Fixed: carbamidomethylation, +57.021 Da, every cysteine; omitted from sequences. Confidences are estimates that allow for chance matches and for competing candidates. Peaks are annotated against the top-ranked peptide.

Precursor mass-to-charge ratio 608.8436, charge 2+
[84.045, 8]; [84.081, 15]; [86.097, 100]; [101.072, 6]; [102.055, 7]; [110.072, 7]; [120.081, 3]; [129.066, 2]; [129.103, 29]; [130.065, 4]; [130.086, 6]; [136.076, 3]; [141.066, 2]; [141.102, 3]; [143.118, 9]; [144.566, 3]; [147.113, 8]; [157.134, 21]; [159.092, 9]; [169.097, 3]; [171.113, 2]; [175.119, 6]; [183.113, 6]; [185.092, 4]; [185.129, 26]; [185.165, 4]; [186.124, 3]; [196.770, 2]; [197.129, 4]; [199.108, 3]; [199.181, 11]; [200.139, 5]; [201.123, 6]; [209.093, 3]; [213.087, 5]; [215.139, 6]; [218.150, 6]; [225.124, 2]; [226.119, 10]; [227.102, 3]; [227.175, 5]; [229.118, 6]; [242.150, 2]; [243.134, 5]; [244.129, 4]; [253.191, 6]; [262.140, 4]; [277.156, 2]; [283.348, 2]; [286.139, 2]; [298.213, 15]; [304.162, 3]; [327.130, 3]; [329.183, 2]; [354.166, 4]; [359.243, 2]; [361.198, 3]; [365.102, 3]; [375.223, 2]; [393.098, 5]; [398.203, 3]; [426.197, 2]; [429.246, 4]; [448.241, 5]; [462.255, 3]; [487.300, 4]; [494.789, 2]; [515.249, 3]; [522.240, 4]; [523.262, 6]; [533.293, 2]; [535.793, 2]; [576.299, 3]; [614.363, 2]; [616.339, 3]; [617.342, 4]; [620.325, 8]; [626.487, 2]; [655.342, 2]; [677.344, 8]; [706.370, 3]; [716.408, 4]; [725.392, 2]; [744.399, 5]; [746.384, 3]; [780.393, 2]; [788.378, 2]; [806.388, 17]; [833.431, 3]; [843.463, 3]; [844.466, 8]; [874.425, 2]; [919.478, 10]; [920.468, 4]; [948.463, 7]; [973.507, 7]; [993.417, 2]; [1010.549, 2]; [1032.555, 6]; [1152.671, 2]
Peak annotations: {"147.113": "y1", "218.150": "y2", "448.241": "y4", "576.299": "y5", "677.344": "y6", "806.388": "y7", "919.478": "y8", "1032.555": "y9", "185.129": "b2", "298.213": "b3", "129.103": "y1-H2O", "130.086": "y1-NH3", "200.139": "y2-H2O", "201.123": "y2-NH3", "329.183": "y3-H2O", "788.378": "y7-H2O", "157.134": "a2", "84.045": "immonium E-H2O", "84.081": "immonium K-NH3", "86.097": "immonium L/I", "101.072": "immonium Q", "102.055": "immonium E"}
Rank 1: LALLETQTEAK
Certainty: almost certain, 99%
Calculated monoisotopic mass: 1215.6711 Da; Intensity explained: 51%; Protein: GCN1 activator of EIF2AK4 (gcn1, A0A8C4H883); Protein positions: 499-509; Organism: Dicentrarchus labrax; Precursor neutral mass: 1215.673 Da; Order not fixed by the main ion series: L1-A2, T8-E9

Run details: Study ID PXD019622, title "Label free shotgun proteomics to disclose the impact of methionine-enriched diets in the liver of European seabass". The sample was prepared from Dicentrarchus labrax. The proteins had been digested by trypsin. Data acquired on Q Exactive.